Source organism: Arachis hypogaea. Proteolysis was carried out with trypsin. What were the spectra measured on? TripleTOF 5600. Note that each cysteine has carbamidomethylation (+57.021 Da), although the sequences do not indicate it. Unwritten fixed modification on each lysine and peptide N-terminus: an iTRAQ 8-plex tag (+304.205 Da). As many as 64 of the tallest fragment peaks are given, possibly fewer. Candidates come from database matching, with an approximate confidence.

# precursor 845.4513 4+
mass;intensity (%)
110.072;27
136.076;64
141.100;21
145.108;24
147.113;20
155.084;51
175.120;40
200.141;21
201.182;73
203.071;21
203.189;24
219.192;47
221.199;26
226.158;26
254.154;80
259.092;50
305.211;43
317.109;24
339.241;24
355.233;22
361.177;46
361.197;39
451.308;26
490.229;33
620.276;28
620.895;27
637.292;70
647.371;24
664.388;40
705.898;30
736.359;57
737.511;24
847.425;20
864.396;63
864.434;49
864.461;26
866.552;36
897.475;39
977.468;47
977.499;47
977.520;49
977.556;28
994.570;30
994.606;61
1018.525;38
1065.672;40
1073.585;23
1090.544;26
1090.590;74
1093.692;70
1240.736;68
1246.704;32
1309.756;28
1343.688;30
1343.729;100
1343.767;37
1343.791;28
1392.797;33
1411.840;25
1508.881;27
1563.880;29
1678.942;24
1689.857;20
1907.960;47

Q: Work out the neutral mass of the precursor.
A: M = (m/z − 1.00728) × 4 = 3377.776 Da.

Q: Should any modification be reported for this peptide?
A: No modification to report.

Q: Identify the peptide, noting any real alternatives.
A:
- KEQVFSTYSDNQPGVLIQVFEGER (0.99)

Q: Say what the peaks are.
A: Y immonium (136.076), y1 (175.120), intact tag (305.211), internal SDN (317.109), internal LIQ (355.233), y3 (361.177), y4 (490.229), y5-NH3 (620.276), y5 (637.292), b6 2+ (664.388), y6 (736.359), b1 (737.511), y7 (864.434), b2 (866.552), b10 2+ (897.475), y8 (977.499), b3 (994.606), b12 2+ (1018.525), y9 (1090.590), b4 (1093.692), b5 (1240.736), b6-H2O (1309.756), y12 (1343.729), b9 (1678.942), b11 (1907.960)

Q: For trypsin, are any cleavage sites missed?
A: Uncut after K1; total 1.